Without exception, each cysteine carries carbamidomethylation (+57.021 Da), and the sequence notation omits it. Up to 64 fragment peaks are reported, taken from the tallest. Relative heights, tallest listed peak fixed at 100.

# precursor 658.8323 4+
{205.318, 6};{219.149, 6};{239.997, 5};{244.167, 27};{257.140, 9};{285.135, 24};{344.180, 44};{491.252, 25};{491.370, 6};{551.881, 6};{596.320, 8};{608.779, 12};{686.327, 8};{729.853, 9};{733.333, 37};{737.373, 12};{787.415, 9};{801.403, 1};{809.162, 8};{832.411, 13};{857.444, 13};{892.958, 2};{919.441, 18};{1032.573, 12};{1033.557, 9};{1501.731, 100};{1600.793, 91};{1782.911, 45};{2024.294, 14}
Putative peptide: ASEASRDRVEDATLVLSVGDDVEAK
ID confidence: strong, 90%
Other possibilities: none
Mass error: +0.5 ppm
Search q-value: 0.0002
Observed mass: 2631.300 Da
Residues the ladder does not order: A1-D11, A12-L14, G19-K25
Interpreted peaks: 1501.731 (b14), 1600.793 (b15), 1782.911 (b17-H2O), 733.333 (y7), 919.441 (y9), 832.411 (y8), 857.444 (b16^2), 608.779 (b11^2)

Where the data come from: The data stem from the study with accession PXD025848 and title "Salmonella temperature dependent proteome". Species of origin: Salmonella enterica subsp. enterica serovar Typhimurium str. 14028S. Conditions of this sample: strain: 14028s (NCTC 12023); genotype: wild type; material: whole cell lysate; treatment: growth temperature 20 °C; medium: LB medium. Protease: trypsin. Which instrument? Q Exactive.